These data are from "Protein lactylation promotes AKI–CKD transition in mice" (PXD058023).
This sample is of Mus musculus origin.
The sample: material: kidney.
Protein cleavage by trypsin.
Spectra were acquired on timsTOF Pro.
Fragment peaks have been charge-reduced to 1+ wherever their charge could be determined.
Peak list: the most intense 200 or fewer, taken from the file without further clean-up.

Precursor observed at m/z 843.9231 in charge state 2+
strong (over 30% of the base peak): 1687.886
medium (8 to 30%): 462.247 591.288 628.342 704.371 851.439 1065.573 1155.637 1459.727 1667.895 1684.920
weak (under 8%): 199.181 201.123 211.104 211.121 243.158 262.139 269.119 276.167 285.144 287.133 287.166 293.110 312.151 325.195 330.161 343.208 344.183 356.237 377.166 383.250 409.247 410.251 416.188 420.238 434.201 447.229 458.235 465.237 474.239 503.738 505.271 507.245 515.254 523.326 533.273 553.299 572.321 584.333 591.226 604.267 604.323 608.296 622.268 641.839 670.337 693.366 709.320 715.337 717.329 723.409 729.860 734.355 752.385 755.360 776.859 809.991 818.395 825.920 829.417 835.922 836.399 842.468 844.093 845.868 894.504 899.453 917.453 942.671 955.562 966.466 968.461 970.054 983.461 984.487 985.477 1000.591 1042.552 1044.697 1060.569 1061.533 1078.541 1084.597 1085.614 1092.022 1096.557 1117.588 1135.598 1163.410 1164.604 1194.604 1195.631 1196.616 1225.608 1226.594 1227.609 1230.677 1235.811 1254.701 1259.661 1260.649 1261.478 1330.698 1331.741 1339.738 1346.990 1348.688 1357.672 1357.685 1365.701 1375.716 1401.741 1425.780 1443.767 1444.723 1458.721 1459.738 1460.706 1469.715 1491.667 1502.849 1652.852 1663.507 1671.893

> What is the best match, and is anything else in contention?
EVTYEK(+86.04)FIEWTR
Match probability: 90%
Other possibilities: none

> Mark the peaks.
201.123 -> a2 | 211.104 -> b2-H2O | 276.167 -> y2 | 312.151 -> b3-H2O | 330.161 -> b3 | 462.247 -> y3 | 507.245 -> internal YEK(+86.04) | 591.288 -> y4 | 604.267 -> b5-H2O | 622.268 -> b5 | 670.337 -> y9-H2O 2+ | 704.371 -> y5 | 729.860 -> y10 2+ | 818.395 -> b6-H2O | 836.399 -> b6 | 851.439 -> y6 | 983.461 -> b7 | 1065.573 -> y7 | 1078.541 -> b8-H2O | 1096.557 -> b8 | 1194.604 -> y8 | 1225.608 -> b9 | 1357.685 -> y9 | 1458.721 -> y10

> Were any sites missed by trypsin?
Zero.